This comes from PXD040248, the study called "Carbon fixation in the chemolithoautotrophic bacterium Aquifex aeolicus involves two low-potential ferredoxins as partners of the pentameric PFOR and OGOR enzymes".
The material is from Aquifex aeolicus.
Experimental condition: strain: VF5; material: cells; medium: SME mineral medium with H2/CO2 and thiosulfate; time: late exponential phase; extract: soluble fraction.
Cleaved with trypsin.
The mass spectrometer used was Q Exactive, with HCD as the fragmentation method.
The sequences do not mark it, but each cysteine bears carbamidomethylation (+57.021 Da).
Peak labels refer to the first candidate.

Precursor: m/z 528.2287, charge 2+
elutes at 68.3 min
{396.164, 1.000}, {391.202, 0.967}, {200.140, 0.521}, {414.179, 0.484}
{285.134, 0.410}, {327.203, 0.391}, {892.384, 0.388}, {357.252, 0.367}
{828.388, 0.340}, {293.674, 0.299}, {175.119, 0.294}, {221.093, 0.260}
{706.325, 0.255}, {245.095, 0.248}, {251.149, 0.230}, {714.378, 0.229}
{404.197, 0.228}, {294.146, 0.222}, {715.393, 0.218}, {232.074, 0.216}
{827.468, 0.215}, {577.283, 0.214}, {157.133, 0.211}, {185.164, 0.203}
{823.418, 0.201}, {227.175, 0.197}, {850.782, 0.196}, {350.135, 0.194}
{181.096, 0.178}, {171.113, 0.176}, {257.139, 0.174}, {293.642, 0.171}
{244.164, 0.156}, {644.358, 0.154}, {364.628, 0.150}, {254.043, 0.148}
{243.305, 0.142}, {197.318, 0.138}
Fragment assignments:
294.146: y2
391.202: y3
577.283: y4
706.325: y5
892.384: y7
221.093: b2
350.135: b3
327.203: y3-CH4SO
828.388: y7-CH4SO
Interpretation: YGEEWPM[Oxidation]K
How sure: near certain, 99%
PTMs: oxidation on M7
Calculated mass: 1054.4430 Da
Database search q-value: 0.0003
Neutral mass: 1054.443 Da
Order not fixed by the main ion series: M7-K8